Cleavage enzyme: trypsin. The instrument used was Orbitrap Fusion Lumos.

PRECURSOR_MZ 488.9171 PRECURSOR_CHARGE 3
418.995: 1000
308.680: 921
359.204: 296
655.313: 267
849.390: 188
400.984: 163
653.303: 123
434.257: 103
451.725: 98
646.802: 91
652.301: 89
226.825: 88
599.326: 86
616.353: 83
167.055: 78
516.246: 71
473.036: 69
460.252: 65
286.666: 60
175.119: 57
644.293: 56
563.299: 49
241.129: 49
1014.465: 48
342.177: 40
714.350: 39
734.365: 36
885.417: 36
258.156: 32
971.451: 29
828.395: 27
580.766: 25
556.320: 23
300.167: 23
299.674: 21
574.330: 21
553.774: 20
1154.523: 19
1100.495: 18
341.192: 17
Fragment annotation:
* 175.119 = y1
* 359.204 = y3
* 258.156 = y4++
* 616.353 = y5
* 308.680 = y5++
* 451.725 = y8++
* 516.246 = y9++
* 434.257 = b1
* 563.299 = b2
* 734.365 = b4
* 849.390 = b5
* 553.774 = b7++
* 341.192 = y3-H2O
* 342.177 = y3-NH3
* 599.326 = y5-NH3
* 299.674 = y5-H2O++
* 300.167 = y5-NH3++
* 714.350 = y6-NH3
* 828.395 = y7-NH3
* 885.417 = y8-NH3
* 1014.465 = y9-NH3
ID: (+304.21)-EEGNDTRPSR (prob. 99%)
Molecular formula: C52[13C]7H98N18[15N]2O23
Mass error: +0.4 ppm
Explained intensity: 50%
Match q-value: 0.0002